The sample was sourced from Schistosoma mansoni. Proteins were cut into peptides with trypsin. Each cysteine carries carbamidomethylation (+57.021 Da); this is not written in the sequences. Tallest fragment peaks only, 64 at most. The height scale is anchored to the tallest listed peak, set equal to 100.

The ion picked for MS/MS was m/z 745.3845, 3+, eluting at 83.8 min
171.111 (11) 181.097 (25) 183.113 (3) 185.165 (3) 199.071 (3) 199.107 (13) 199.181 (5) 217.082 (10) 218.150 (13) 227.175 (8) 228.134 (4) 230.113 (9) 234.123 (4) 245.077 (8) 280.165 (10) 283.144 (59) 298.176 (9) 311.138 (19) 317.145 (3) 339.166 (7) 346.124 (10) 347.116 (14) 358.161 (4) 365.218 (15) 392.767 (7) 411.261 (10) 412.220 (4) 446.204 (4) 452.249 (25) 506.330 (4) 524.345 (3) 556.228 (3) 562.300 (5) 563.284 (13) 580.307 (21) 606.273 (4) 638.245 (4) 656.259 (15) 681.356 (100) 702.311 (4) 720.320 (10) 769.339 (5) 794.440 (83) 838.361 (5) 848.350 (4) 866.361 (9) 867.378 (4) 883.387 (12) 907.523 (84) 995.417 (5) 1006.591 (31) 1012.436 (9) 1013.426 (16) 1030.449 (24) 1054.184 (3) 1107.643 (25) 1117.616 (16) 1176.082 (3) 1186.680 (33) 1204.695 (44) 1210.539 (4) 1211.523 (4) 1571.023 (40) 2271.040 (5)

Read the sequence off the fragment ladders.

Precursor at m/z 745.3845 and 3+, hence neutral mass 2233.132 Da.

Reading the y ions from the C-terminus, with water plus a proton (19.018) as the start:
y2 218.150: +199.132 = maybe A + K; order not shown
y3 365.218: +147.068 = F
y4 452.249: +87.031 = S
y5 580.307: +128.058 = Q
y6 681.356: +101.049 = T
y7 794.440: +113.084 = L/I
y8 907.523: +113.083 = L/I
y9 1006.591: +99.068 = V
y10 1107.643: +101.052 = T
y11 1204.695: +97.052 = P
Between the last y ion and the whole peptide (MH+): 1029.44 = an open gap

b series from the N-terminal end, starting value H+ (1.007):
b2 311.138: +310.131 = maybe F + Y; order not shown
b ion 656.259: +345.121 = an open gap
b ion 769.339: +113.080 = L/I
b ion 883.387: +114.048 = N
b ion 1030.449: +147.062 = F

Together the steps give <310.131><345.121>LNFPTVLLTQSF<199.132>, with each open stretch written as its mass. I and L are not distinguished.

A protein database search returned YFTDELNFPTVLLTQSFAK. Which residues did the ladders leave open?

310.131 = YF (calculated 310.132)
345.121 = TDE (calculated 345.117)
199.132 = AK (calculated 199.132)
Total: 2233.131 Da calculated, 2233.132 Da from the precursor.

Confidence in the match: confident, 99%
Peak identities: 218.150 = y(2), 365.218 = y(3), 183.113 = y(3)++, 452.249 = y(4), 580.307 = y(5), 681.356 = y(6), 794.440 = y(7), 907.523 = y(8), 1006.591 = y(9), 1107.643 = y(10), 1204.695 = y(11), 311.138 = b(2), 656.259 = b(5), 769.339 = b(6), 883.387 = b(7), 1030.449 = b(8), 562.300 = y(5)-H2O, 563.284 = y(5)-NH3, 1186.680 = y(11)-H2O, 638.245 = b(5)-H2O, 866.361 = b(7)-NH3, 1012.436 = b(8)-H2O, 1013.426 = b(8)-NH3, 1210.539 = b(10)-H2O, 1211.523 = b(10)-NH3, 283.144 = a(2), 171.111 = internal PT-CO, 181.097 = internal PT-H2O, 199.071 = internal TD-H2O, 199.107 = internal PT, 199.181 = internal LL-CO, 217.082 = internal TD, 227.175 = internal LL, 228.134 = internal LN, 230.113 = internal TQ, 245.077 = internal DE, 280.165 = internal PTV-H2O, 298.176 = internal PTV, 317.145 = internal TQS, 346.124 = internal TDE, 358.161 = internal DEL, 411.261 = internal PTVL, 524.345 = internal PTVLL